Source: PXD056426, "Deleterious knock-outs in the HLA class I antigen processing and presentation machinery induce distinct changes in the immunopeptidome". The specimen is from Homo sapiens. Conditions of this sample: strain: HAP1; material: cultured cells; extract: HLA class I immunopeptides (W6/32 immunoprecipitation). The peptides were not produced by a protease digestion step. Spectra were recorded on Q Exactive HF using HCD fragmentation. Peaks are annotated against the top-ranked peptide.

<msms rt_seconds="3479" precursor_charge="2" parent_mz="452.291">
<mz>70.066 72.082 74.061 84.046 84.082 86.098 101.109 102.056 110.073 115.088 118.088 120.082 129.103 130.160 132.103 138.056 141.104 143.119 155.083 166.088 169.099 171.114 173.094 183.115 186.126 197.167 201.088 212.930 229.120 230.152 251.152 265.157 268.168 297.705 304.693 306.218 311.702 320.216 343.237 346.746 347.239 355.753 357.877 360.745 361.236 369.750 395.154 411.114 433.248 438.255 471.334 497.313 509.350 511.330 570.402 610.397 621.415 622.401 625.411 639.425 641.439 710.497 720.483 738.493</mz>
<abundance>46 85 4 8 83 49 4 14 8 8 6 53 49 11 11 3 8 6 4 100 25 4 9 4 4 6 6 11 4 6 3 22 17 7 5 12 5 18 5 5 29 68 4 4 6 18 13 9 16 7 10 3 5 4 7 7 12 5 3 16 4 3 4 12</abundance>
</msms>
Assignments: 166.088 y1 | 265.157 y2 | 433.248 y4 | 230.152 b2 | 471.334 b4 | 639.425 b6 | 320.216 b6²⁺ | 738.493 b7 | 369.750 b7²⁺ | 621.415 b6-H2O | 622.401 b6-NH3 | 311.702 b6-NH3²⁺ | 720.483 b7-H2O | 360.745 b7-H2O²⁺ | 361.236 b7-NH3²⁺ | 101.109 a1 | 710.497 a7 | 141.104 internal PA-CO | 143.119 internal AV-CO | 169.099 internal PA | 171.114 internal AV | 268.168 internal PAV | 343.237 internal TKI | 70.066 imm(P) | 72.082 imm(V) | 74.061 imm(T) | 84.082 imm(K-NH3) | 86.098 imm(L/I) | 120.082 imm(F)
Top candidate: KTKIPAVF
Reliability: very high
Could also be: none
Chemical formula: C44H74N10O10 | Calculated mass: 902.5589 Da | Intensity explained: 64% | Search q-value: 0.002 | Order taken from the database: K1-T2, K3-I4, P5-A6